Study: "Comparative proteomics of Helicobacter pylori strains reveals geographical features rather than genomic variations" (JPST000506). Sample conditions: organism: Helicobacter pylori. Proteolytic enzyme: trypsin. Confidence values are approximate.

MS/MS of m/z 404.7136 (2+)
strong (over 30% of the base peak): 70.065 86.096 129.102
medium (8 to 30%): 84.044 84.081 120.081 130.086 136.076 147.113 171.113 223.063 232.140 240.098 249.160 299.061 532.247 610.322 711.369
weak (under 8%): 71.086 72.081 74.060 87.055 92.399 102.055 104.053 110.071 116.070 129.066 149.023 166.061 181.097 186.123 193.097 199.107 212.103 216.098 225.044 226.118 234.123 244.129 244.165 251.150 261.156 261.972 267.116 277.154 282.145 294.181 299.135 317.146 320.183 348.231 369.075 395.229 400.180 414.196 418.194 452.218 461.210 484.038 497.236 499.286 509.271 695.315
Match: PTTNTFK - 99%
Molecular formula: C36H57N9O12; Share of listed intensity explained: 52%; Bond coverage: 6 of 6; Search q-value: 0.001; Source protein: Bifunctional DNA-directed RNA polymerase subunit beta-beta' (rpoBC, O25806); Taxon: Helicobacter pylori; Neutral mass: 807.413 Da
Peak assignments:
ion	m/z
imm. P	70.07
imm. T	74.06
imm. K-NH3	84.08
imm. N	87.06
imm. F	120.08
y1-H2O+	129.10
y1-NH3+	130.09
y1+	147.11
a2+	171.11
b2-H2O+	181.10
b2+	199.11
y2-NH3+	277.15
b3-H2O+	282.15
y2+	294.18
internal TTN-H2O	299.14
internal TTN	317.15
y3+	395.23
b4+	414.20
internal TTNT	418.19
b5-H2O+	497.24
y4+	509.27
y5+	610.32
y6+	711.37